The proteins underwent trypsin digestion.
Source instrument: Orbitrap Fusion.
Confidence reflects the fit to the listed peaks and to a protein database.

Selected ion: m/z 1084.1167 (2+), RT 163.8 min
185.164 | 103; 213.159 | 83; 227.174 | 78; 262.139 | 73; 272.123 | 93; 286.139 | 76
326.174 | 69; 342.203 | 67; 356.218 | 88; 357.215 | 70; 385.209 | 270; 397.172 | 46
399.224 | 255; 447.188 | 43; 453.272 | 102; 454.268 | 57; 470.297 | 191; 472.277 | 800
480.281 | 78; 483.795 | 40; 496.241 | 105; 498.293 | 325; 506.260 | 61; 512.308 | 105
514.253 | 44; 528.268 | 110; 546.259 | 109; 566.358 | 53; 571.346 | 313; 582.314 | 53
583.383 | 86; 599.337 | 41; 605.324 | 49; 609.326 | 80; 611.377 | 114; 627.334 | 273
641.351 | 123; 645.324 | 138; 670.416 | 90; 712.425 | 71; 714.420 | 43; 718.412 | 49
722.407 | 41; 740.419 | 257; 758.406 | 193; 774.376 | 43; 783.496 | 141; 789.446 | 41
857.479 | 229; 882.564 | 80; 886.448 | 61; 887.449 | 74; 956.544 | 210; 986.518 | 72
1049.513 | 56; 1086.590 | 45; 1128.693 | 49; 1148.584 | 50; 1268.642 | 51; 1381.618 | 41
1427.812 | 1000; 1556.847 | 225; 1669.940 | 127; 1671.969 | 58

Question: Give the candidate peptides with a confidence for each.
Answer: IVGDLLEPSDFVVLVVPIDK, 99%

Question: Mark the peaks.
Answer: a_2 = 185.164, b_2 = 213.159, internal LL = 227.174, y_2 = 262.139, internal VGD = 272.123, internal GDL = 286.139, internal PID = 326.174, internal DLL = 342.203, internal LLE = 356.218, y_3-H2O = 357.215, b_4 = 385.209, internal GDLL = 399.224, internal PSDF = 447.188, internal LLEP = 453.272, y_4-H2O = 454.268, a_5 = 470.297, y_4 = 472.277, b_5-H2O = 480.281, b_5 = 498.293, internal PSDFV = 546.259, y_5 = 571.346, a_6 = 583.383, b_6 = 611.377, internal PSDFVV = 645.324, y_6 = 670.416, a_7 = 712.425, b_7-H2O = 722.407, b_7 = 740.419, y_7 = 783.496, y_8 = 882.564, y_10 = 1128.693, y_13 = 1427.812, y_14 = 1556.847, y_15 = 1669.940
Further peaks fit a co-eluting peptide: KADDLTELYVIDYTNLNESDFALVNTSGK (3+, m/z 1083.53): y_5 = 506.260, y_6 = 605.324, y_7 = 718.412, y_8 = 789.446, b_8 = 886.448, b_9 = 1049.513, b_10 = 1148.584